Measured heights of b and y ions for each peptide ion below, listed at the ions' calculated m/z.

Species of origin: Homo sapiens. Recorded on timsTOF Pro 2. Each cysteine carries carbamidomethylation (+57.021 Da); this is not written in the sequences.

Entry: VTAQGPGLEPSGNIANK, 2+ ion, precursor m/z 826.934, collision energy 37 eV
201.123   333 "b(2)"
261.156   496 "y(2)"
272.160   255 "b(3)"
332.193   284 "y(3)"
400.219   234 "b(4)"
445.277   354 "y(4)"
457.241   716 "b(5)"
554.293   149 "b(6)"
559.320   248 "y(5)"
611.315   71 "b(7)"
616.341   78 "y(6)"
703.373   71 "y(7)"
724.399   454 "b(8)"
800.426   1000 "y(8)"
853.441   461 "b(9)"
929.469   305 "y(9)"
950.494   319 "b(10)"
1042.553   333 "y(10)"
1099.574   220 "y(11)"
1196.627   830 "y(12)"
1253.648   390 "y(13)"
1321.675   163 "b(14)"
1392.712   177 "b(15)"
1452.744   78 "y(15)"

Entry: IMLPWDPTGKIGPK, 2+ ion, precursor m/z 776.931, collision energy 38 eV
245.132   227 "b(2)"
301.187   1000 "y(3)"
358.216   113 "b(3)"
455.269   113 "b(4)"
797.488   268 "y(8)"
912.515   113 "y(9)"
1098.594   103 "y(10)"
1195.647   361 "y(11)"

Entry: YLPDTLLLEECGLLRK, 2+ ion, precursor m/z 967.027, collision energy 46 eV
277.155   1000 "b(2)"
489.234   738 "b(4)"
529.382   738 "y(4)"
586.404   443 "y(5)"
590.282   377 "b(5)"
703.366   262 "b(6)"
746.434   492 "y(6)"
816.450   344 "b(7)"
875.477   164 "y(7)"
1004.519   738 "y(8)"
1117.603   558 "y(9)"
1230.688   344 "y(10)"
1343.771   524 "y(11)"
1444.819   672 "y(12)"
1656.899   164 "y(14)"

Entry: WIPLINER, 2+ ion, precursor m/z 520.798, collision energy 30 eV
300.171   368 "b(2)"
418.204   294 "y(3)"
531.289   382 "y(4)"
644.373   500 "y(5)"
741.425   1000 "y(6)"
854.509   382 "y(7)"